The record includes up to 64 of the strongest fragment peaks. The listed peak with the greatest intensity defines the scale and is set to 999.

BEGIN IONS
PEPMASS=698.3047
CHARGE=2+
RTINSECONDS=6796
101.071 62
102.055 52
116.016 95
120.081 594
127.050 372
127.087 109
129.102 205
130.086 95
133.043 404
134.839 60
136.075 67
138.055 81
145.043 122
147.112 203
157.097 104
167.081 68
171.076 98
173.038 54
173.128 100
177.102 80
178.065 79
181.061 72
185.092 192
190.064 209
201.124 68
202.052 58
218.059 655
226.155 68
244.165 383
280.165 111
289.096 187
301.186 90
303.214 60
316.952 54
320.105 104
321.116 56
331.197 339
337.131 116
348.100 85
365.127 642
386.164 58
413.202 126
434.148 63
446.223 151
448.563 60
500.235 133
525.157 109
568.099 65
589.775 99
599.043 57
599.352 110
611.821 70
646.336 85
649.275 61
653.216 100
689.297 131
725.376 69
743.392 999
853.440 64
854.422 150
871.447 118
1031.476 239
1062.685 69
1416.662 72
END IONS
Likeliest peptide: C[Carbamidomethyl]GFC[Carbamidomethyl]QPSLDSPK
ID confidence: 0.99
Mods: carbamidomethylation on C1 and carbamidomethylation on C4 | Theoretical neutral mass: 1394.5959 Da | Explained intensity: 73% | Bonds covered: 9 of 11 | From protein: Bm5053 (Bm5053, A0A0H5SEQ6) | Protein positions: 412-423 | Taxon: Brugia malayi | Measured neutral mass: 1394.595 Da | Stretches of unproven order: C1-G2, S7-L8
Interpreted peaks: 147.112 y1 | 244.165 y2 | 331.197 y3 | 446.223 y4 | 646.336 y6 | 743.392 y7 | 871.447 y8 | 1031.476 y9 | 589.775 y10 2+ | 218.059 b2 | 365.127 b3 | 525.157 b4 | 653.216 b5 | 129.102 y1-H2O | 130.086 y1-NH3 | 226.155 y2-H2O | 725.376 y7-H2O | 853.440 y8-H2O | 854.422 y8-NH3 | 133.043 a1 | 190.064 a2 | 337.131 a3 | 689.297 parent-H2O 2+ | 157.097 PS-CO internal | 167.081 PS-H2O internal | 173.128 SL-CO internal | 185.092 PS internal | 201.124 SL internal | 289.096 C[Carbamidomethyl]Q internal | 413.202 PSLD internal | 500.235 PSLDS internal | 101.071 immonium Q | 120.081 immonium F

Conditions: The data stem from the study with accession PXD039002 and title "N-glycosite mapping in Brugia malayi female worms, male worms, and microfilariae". The material is from Brugia malayi. The sample: material: whole worms; time: adult male; treatment: PNGase F deglycosylation in 18O water; extract: total tryptic peptides (no enrichment). Peptides were produced with trypsin as the protease. Instrument | Q Exactive.